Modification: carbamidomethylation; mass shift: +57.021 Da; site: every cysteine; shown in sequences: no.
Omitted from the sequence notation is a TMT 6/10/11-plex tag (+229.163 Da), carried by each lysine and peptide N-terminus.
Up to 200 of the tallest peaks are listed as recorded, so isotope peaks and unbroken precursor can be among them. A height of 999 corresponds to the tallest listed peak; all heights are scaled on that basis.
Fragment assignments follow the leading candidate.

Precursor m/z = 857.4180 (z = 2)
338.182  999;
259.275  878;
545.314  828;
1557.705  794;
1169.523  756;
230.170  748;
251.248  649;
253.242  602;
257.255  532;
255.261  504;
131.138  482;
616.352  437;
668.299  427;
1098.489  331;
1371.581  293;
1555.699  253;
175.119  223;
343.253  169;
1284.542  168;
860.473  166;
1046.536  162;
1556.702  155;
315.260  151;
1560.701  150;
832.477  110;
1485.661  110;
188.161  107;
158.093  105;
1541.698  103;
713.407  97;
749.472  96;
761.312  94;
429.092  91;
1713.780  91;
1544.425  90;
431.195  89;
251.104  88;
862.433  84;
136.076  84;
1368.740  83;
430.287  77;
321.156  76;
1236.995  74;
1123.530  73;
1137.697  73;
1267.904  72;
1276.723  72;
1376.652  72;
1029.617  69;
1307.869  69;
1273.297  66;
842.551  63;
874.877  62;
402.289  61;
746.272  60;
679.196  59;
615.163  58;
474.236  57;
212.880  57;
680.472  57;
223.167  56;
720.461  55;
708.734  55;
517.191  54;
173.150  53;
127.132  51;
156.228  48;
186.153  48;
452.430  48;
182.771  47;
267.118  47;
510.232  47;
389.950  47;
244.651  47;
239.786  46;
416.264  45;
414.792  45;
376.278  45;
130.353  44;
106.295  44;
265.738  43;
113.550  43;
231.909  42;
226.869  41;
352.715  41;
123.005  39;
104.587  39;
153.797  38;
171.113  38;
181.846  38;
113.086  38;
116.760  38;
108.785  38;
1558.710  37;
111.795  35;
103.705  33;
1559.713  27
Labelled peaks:
ion	m/z
y1 +R	175.119
y2 +Y	338.182
y5 +NTD	668.299
y9	1098.489
y10 +A	1169.523
y11 +D	1284.542
y12 +S	1371.581
b1 +L	343.253
b2 +S	430.287
b3 +D	545.314
b4 +A	616.352
b5 +P	713.407
b6 +F	860.473
b8 +AD	1046.536
b11 +NTD	1376.652
y1-NH3	158.093
y2-NH3	321.156
a1	315.260
a2	402.289
a6	832.477
internal DAPF	431.195
imm. Y	136.076
cleaved tag	230.170
reporter ion	127.132
reporter ion	131.138
Candidate: LSDAPFADNTDYR
Estimated confidence: confident
Chemical formula: C72[13C]4H113N18[15N]O26
Theoretical neutral mass: 1712.8209 Da
Precursor mass error: +0.3 ppm
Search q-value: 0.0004
Precursor neutral mass: 1712.821 Da
Order not shown by the fragments: A7-D8, N9-D11

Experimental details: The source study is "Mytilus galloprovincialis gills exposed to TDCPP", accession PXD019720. The sample under study is from Mytilus galloprovincialis. The peptides result from digestion with trypsin. The data come from LTQ Orbitrap Elite.